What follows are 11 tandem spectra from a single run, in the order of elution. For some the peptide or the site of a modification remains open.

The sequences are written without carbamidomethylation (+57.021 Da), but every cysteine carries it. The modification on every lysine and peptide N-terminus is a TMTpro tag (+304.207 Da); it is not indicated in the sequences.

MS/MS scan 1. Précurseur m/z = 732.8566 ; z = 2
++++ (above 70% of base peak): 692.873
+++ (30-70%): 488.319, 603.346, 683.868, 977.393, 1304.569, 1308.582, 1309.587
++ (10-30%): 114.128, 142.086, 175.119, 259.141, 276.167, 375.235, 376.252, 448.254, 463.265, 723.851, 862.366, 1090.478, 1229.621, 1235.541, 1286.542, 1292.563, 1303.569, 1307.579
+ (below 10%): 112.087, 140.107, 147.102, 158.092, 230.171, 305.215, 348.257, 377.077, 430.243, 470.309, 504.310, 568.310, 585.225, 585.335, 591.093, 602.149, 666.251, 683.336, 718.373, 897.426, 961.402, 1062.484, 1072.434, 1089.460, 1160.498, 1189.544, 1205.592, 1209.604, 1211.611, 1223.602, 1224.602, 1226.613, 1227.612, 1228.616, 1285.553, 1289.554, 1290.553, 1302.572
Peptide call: AQY(+79.97)DDIVTR
Conf.: 99%
Lower-ranked matches: none in contention
Modifications: phosphorylation on Y3
Chemical formula: C54[13C]7H99N14[15N]2O23P
Theoretical neutral mass: 1463.6982 Da
Matched intensity: 44%
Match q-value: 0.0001
Peak assignments: imm(R-NH3) = 112.087 | y1-NH3 = 158.092 | y1 = 175.119 | y2-NH3 = 259.141 | y2 = 276.167 | cleaved tag = 305.215 | a1 = 348.257 | y3 = 375.235 | b1 = 376.252 | y4-H2O = 470.309 | y4 = 488.319 | b2 = 504.310 | y5-H2O = 585.335 | int QY(+79.97)DD = 602.149 | y5 = 603.346 | p-H3PO4^2 = 683.868 | y6 = 718.373 | p-H2O^2 = 723.851 | b4 = 862.366 | y7 = 961.402 | b5 = 977.393 | a6 = 1062.484 | y8-NH3 = 1072.434 | y8 = 1089.460 | b6 = 1090.478 | b7 = 1189.544

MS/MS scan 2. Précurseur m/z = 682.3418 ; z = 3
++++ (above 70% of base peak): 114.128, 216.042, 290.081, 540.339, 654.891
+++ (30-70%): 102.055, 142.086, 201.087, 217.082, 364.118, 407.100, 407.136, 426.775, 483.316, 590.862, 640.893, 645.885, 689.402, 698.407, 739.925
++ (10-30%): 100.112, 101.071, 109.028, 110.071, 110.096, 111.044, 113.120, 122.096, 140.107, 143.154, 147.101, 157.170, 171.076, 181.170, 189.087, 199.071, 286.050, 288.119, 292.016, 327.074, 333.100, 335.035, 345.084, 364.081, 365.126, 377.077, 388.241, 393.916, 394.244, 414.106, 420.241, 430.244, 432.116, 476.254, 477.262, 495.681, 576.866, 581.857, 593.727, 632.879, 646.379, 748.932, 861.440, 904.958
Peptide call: DKLNTQSTY(+79.97)SEA
Conf.: 80%
Lower-ranked matches: DKLNTQS(+79.97)TYSEA (confidence 10%)
Same sequence; the site is what is uncertain.
Peak assignments (best match): imm(Q) = 101.071 | imm(E) = 102.055 | y2-H2O = 201.087 | imm(Y(ph)) = 216.042 | y3-H2O = 288.119 | int STY(+79.97)-H2O = 414.106 | b1 = 420.241 | b2^2 = 426.775 | int STY(+79.97) = 432.116 | b3^2 = 483.316 | b4^2 = 540.339 | b5-H2O^2 = 581.857 | b5^2 = 590.862 | b6-H2O^2 = 645.885 | b6-NH3^2 = 646.379 | b6^2 = 654.891 | b7-H2O^2 = 689.402 | b7^2 = 698.407 | b8-H2O^2 = 739.925 | b8^2 = 748.932 | b9-H2O^2 = 861.440 | b10-H2O^2 = 904.958

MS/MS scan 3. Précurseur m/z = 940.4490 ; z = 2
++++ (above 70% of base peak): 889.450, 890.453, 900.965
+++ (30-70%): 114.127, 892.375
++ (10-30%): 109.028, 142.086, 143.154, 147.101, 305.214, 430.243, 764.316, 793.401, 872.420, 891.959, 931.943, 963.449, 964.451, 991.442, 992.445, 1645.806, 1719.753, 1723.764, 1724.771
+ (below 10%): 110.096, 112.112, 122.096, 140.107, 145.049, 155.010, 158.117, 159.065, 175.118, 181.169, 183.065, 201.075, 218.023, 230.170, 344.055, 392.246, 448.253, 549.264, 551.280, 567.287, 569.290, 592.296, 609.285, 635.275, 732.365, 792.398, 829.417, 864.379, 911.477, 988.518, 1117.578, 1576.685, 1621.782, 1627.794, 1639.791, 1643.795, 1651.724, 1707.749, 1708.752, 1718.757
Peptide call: SY(+79.97)EQVPPQGFTSR
Conf.: 99%
Lower-ranked matches: none in contention
Modifications: phosphorylation on Y2
Chemical formula: C74[13C]7H124N19[15N]2O28P
Theoretical neutral mass: 1878.8838 Da
Matched intensity: 29%
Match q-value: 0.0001
Peak assignments: y1 = 175.118 | cleaved tag = 305.214 | b1 = 392.246 | y5 = 567.287 | b2 = 635.275 | b3 = 764.316 | y7 = 792.398 | a4 = 864.379 | y8-NH3 = 872.420 | y8 = 889.450 | b4 = 892.375 | a5 = 963.449 | y9 = 988.518 | b5 = 991.442 | b5 isotope = 992.445

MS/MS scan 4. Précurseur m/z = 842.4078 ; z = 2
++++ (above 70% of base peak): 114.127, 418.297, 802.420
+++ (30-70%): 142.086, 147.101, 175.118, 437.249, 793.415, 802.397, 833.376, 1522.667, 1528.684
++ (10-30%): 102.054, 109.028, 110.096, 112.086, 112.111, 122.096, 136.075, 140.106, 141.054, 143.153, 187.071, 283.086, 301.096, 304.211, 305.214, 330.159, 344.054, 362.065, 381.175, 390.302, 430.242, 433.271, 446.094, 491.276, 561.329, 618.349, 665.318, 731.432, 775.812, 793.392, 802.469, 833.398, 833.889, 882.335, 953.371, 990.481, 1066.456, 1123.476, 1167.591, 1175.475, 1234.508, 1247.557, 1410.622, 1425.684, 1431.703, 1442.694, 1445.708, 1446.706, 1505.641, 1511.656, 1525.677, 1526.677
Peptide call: QQGLASY(+79.97)DYVR
Conf.: 98%
Lower-ranked matches: none in contention
Modifications: phosphorylation on Y7
Chemical formula: C65[13C]7H112N17[15N]2O25P
Theoretical neutral mass: 1682.7990 Da
Matched intensity: 33%
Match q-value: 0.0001
Peak assignments: imm(R-NH3) = 112.086 | imm(Y) = 136.075 | y1 = 175.118 | cleaved tag = 305.214 | b1 = 433.271 | y3 = 437.249 | int SY(+79.97)D = 446.094 | b2 = 561.329 | b3 = 618.349 | b4 = 731.432 | p-H3PO4^2 = 793.415 | b5 = 802.469 | p-H2O^2 = 833.398 | p-NH3^2 = 833.889 | y6 = 882.335 | y7 = 953.371 | y8 = 1066.456 | y9 = 1123.476 | y10-NH3 = 1234.508 | b8 = 1247.557 | b9 = 1410.622

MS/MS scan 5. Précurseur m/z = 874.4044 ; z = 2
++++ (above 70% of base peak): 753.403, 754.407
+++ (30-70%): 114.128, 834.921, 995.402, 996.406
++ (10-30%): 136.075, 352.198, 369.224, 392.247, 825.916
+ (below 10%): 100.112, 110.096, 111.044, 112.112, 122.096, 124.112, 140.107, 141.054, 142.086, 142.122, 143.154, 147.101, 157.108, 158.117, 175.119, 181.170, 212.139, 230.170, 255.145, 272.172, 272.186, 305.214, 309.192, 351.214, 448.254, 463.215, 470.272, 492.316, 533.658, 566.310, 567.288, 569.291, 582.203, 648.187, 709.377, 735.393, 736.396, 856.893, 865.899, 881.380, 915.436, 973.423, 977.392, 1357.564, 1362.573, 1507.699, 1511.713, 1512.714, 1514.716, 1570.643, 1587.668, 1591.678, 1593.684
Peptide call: SSSY(+79.97)ADPWTPPR
Conf.: 99%
Lower-ranked matches: none in contention
Modifications: phosphorylation on Y4
Chemical formula: C69[13C]7H112N17[15N]2O26P
Theoretical neutral mass: 1746.7939 Da
Matched intensity: 44%
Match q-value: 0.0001
Peak assignments: imm(Y) = 136.075 | y1-H2O = 157.108 | y1 = 175.119 | y2-NH3 = 255.145 | y2 = 272.172 | cleaved tag = 305.214 | y3-H2O = 351.214 | y3-NH3 = 352.198 | y3 = 369.224 | b1 = 392.247 | y4 = 470.272 | b3 = 566.310 | y6-H2O = 735.393 | y6 = 753.403 | b6-H2O = 977.392 | b6 = 995.402 | b6 isotope = 996.406

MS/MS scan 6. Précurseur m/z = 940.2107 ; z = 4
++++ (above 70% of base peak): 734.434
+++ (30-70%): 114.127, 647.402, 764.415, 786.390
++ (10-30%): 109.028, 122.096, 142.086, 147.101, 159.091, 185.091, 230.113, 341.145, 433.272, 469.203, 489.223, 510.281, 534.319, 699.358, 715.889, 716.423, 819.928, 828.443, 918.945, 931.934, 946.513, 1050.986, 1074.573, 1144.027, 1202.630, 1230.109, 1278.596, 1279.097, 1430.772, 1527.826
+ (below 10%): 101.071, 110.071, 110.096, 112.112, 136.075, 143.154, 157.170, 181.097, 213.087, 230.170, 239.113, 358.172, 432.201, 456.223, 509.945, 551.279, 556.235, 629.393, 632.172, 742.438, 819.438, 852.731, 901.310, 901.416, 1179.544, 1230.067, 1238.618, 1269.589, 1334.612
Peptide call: QTLSPDQQPTAWSY(+79.97)DQPPKDSPLGPCR
Conf.: 99%
Lower-ranked matches: none in contention
Modifications: phosphorylation on Y14
Chemical formula: C149[13C]14H252N39[15N]4O54PS
Theoretical neutral mass: 3756.8104 Da
Matched intensity: 75%
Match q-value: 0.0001
Peak assignments: imm(Q) = 101.071 | imm(Y) = 136.075 | imm(W) = 159.091 | int SP = 185.091 | int PD = 213.087 | int PDQ = 341.145 | y3 = 432.201 | b1 = 433.272 | int PTAW = 456.223 | int PDQQ = 469.203 | y4 = 489.223 | y11^3 = 509.945 | y11^3 isotope = 510.281 | b2 = 534.319 | b3-H2O = 629.393 | int WSY(+79.97)D = 632.172 | b3 = 647.402 | y6 = 699.358 | y10^2 = 715.889 | b4-H2O = 716.423 | b4 = 734.434 | int PPKD = 742.438 | y11^2 = 764.415 | y7 = 786.390 | y12-H2O^2 = 819.438 | y12-NH3^2 = 819.928 | y12^2 = 828.443 | y19^3 = 852.731 | y8 = 901.416 | b6 = 946.513 | y15^2 = 1050.986 | b7 = 1074.573 | y16^2 = 1144.027 | y17^2 = 1179.544 | b8 = 1202.630 | y18^2 = 1230.067 | y19-H2O^2 = 1269.589 | y19^2 = 1278.596 | y19^2 isotope = 1279.097 | y10 = 1430.772 | y11 = 1527.826

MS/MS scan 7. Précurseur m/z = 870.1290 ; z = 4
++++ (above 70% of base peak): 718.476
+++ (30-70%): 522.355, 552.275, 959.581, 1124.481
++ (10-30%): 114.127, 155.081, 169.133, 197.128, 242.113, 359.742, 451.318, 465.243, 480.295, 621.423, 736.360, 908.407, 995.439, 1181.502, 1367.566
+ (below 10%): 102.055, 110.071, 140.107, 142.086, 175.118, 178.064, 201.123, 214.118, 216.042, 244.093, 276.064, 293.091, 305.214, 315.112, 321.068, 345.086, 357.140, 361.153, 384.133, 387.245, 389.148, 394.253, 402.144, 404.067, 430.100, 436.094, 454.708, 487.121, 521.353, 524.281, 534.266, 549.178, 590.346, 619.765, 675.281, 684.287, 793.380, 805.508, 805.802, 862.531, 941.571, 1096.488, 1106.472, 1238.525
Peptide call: CSPSGDSEGGEY(+79.97)CSILDCCPGSPVAK
Conf.: 90%
Lower-ranked matches: CSPSGDSEGGEYCS(+79.97)ILDCCPGSPVAK (confidence 10%)
Same sequence; the site is what is uncertain.
Modifications: phosphorylation on Y12
Chemical formula: C127[13C]14H224N33[15N]4O54PS4
Theoretical neutral mass: 3476.4891 Da
Matched intensity: 86%
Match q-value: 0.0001
Peak assignments (best match): imm(E) = 102.055 | int PG = 155.081 | int PV-CO = 169.133 | int PV = 197.128 | int SI = 201.123 | imm(Y(ph)) = 216.042 | int PSG = 242.113 | int EGG = 244.093 | int DC = 276.064 | cleaved tag = 305.214 | int CPG = 315.112 | int CC = 321.068 | int PSGD = 357.140 | y4^2 = 359.742 | int CSI = 361.153 | int LDC = 389.148 | y5-H2O^2 = 394.253 | int CPGS = 402.144 | int Y(+79.97)C = 404.067 | int GEY(+79.97) = 430.100 | int DCC = 436.094 | y1 = 451.318 | b1 = 465.243 | y7^2 = 480.295 | int GGEY(+79.97) = 487.121 | y2 = 522.355 | a2 = 524.281 | b2-H2O = 534.266 | int LDCC = 549.178 | b2 = 552.275 | y3 = 621.423 | y4 = 718.476 | b4 = 736.360 | b5 = 793.380 | y5 = 805.508 | y6 = 862.531 | b6 = 908.407 | y7-H2O = 941.571 | y7 = 959.581 | b7 = 995.439 | a8 = 1096.488 | b8-H2O = 1106.472 | b8 = 1124.481 | b9 = 1181.502 | b10 = 1238.525 | b11 = 1367.566

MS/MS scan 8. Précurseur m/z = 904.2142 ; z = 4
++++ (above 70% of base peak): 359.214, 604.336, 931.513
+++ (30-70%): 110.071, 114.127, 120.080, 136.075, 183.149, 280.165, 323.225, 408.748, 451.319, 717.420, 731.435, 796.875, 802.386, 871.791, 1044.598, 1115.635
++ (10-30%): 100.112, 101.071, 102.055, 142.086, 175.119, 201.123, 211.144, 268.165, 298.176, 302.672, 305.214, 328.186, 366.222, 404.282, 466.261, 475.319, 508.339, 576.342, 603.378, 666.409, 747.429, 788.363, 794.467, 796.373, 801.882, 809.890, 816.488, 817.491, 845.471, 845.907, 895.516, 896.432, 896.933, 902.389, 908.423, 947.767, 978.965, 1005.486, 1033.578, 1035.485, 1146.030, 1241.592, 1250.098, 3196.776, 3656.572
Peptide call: GNQLVDLAPLGYNYTVNY(+79.97)TTHTQTNK
Conf.: 98%
Lower-ranked matches: none in contention
Modifications: phosphorylation on Y18
Chemical formula: C145[13C]14H248N37[15N]4O52P
Theoretical neutral mass: 3612.8111 Da
Matched intensity: 42%
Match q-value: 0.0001
Peak assignments: imm(Q) = 101.071 | imm(H) = 110.071 | imm(Y) = 136.075 | int PLG = 268.165 | cleaved tag = 305.214 | int LVD = 328.186 | y1 = 451.319 | a3 = 576.342 | b3 = 604.336 | y3 = 666.409 | b4 = 717.420 | y4 = 794.467 | y10^2 = 796.373 | y10^2 isotope = 796.875 | b5 = 816.488 | y11^2 = 845.907 | y5 = 895.516 | y12^2 = 896.432 | y12^2 isotope = 896.933 | b6 = 931.513 | b7 = 1044.598 | b8 = 1115.635 | y18-NH3^2 = 1241.592 | y18^2 = 1250.098

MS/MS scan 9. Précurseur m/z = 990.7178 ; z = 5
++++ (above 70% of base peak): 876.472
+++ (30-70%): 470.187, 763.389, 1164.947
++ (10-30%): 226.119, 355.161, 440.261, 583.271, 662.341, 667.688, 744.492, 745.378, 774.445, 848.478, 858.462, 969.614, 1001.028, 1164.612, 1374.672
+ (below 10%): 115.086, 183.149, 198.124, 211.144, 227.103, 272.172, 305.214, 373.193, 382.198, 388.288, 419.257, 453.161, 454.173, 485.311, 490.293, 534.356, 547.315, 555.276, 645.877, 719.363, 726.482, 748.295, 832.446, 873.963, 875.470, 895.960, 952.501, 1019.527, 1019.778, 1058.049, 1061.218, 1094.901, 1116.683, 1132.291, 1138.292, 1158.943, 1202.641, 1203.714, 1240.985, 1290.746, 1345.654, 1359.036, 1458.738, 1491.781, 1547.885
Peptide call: NAGDTLPQEDLPLTKPEMFENPLY(+79.97)GSLSSFPKPAPR
Conf.: 99%
Lower-ranked matches: none in contention
Modifications: phosphorylation on Y24
Chemical formula: C202[13C]21H350N47[15N]6O68PS
Theoretical neutral mass: 4948.5544 Da
Matched intensity: 83%
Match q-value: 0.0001
Peak assignments: int LP-CO = 183.149 | int PQ-CO = 198.124 | int LP = 211.144 | int PQ = 226.119 | int PE = 227.103 | y2 = 272.172 | cleaved tag = 305.214 | int PQE = 355.161 | b1 = 419.257 | y4 = 440.261 | int PLY(+79.97) = 454.173 | int PQED = 470.187 | y6^2 = 485.311 | b2 = 490.293 | int TK = 534.356 | b3 = 547.315 | int PQEDL = 583.271 | y9^2 = 645.877 | b4 = 662.341 | y15^3 = 667.688 | int PLTK = 744.492 | b5-H2O = 745.378 | int PEMFEN = 748.295 | b5 = 763.389 | y12^2 = 774.445 | a6 = 848.478 | b6-H2O = 858.462 | b6 = 876.472 | y13^2 = 895.960 | y14^2 = 952.501 | y6 = 969.614 | y15^2 = 1001.028 | y16^2 = 1058.049 | y7 = 1116.683 | y25^3 = 1164.612 | y25^3 isotope = 1164.947 | y8 = 1203.714 | y9 = 1290.746 | b10 = 1345.654 | y21^2 = 1374.672 | b11 = 1458.738 | y12 = 1547.885

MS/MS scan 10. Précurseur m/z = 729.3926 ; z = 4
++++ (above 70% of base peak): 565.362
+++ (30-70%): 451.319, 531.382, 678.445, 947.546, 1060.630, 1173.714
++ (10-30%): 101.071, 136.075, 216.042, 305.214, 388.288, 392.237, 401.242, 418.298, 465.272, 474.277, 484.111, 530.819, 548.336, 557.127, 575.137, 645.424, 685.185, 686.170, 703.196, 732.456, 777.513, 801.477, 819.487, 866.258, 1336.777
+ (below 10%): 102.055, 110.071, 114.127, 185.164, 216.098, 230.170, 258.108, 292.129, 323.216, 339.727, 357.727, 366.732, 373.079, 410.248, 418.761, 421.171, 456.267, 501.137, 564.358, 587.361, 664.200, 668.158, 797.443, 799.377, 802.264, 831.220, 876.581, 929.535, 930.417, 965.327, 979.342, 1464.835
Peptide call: LINSSQLLYQEY(+79.97)SDVVLNK
Conf.: 80%
Lower-ranked matches: LINSSQLLYQEYS(+79.97)DVVLNK (confidence 15%)
Same sequence; the site is what is uncertain.
Peak assignments (best match): imm(Q) = 101.071 | imm(E) = 102.055 | imm(Y) = 136.075 | imm(Y(ph)) = 216.042 | int SQ = 216.098 | int QE = 258.108 | int YQ = 292.129 | cleaved tag = 305.214 | y3^2 = 339.727 | int EY(+79.97) = 373.079 | b1 = 418.298 | int YQE = 421.171 | y1 = 451.319 | int QEY(+79.97) = 501.137 | y7-H2O^2 = 530.819 | b2 = 531.382 | y2-NH3 = 548.336 | y2 = 565.362 | int EY(+79.97)SD = 575.137 | b3 = 645.424 | int YQEY(+79.97) = 664.200 | y3 = 678.445 | b4 = 732.456 | y4 = 777.513 | b5-H2O = 801.477 | b5 = 819.487 | y5 = 876.581 | b6-H2O = 929.535 | b6 = 947.546 | b7 = 1060.630 | b8 = 1173.714 | b9 = 1336.777 | b10 = 1464.835

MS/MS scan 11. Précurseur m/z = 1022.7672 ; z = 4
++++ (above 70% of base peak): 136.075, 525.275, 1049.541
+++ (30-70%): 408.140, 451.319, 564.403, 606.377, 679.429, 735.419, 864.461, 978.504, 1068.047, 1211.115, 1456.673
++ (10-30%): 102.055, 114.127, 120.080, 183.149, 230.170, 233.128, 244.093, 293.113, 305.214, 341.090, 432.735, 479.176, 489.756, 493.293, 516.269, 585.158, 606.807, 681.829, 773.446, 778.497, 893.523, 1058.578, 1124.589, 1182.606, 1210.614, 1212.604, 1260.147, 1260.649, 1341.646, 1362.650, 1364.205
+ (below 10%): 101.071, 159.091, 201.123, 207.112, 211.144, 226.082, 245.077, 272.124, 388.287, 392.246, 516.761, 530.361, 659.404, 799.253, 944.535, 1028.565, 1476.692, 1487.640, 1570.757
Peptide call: STLEENAYEDIVGDLPKENPY(+79.97)EDVDLK
Conf.: 99%
Lower-ranked matches: none in contention
Modifications: phosphorylation on Y21
Chemical formula: C159[13C]21H283N34[15N]6O64P
Theoretical neutral mass: 4087.0384 Da
Matched intensity: 75%
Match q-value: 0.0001
Peak assignments: imm(E) = 102.055 | imm(Y) = 136.075 | int LP-CO = 183.149 | int LP = 211.144 | int EN-H2O = 226.082 | int EN = 244.093 | int ED = 245.077 | int VGD = 272.124 | int YE = 293.113 | cleaved tag = 305.214 | int PY(+79.97) = 341.090 | b1 = 392.246 | int YED = 408.140 | y1 = 451.319 | int AYED = 479.176 | b2 = 493.293 | int PK = 530.361 | y2 = 564.403 | int PY(+79.97)ED = 585.158 | b3 = 606.377 | int PKE = 659.404 | y3 = 679.429 | y8^2 = 681.829 | b4 = 735.419 | int PKEN = 773.446 | y4 = 778.497 | int PY(+79.97)EDVD = 799.253 | b5 = 864.461 | y5 = 893.523 | b6 = 978.504 | b7 = 1049.541 | y12^2 = 1068.047 | y13^2 = 1124.589 | y15^2 = 1210.614 | y15^2 isotope = 1211.115 | b8 = 1212.604 | y16^2 = 1260.147 | y16^2 isotope = 1260.649 | b9 = 1341.646 | y8 = 1362.650 | b10 = 1456.673 | y9 = 1476.692

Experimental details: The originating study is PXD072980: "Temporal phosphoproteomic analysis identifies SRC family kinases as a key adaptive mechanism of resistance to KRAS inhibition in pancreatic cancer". The origin of the sample is Homo sapiens. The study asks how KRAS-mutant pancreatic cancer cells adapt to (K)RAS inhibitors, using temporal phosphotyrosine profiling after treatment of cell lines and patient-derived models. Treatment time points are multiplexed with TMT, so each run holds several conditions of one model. The sample: strain: Panc 04.03; material: pancreatic cancer cells. The protease here was trypsin. MS instrument: Orbitrap Exploris 480 | fragmentation: HCD.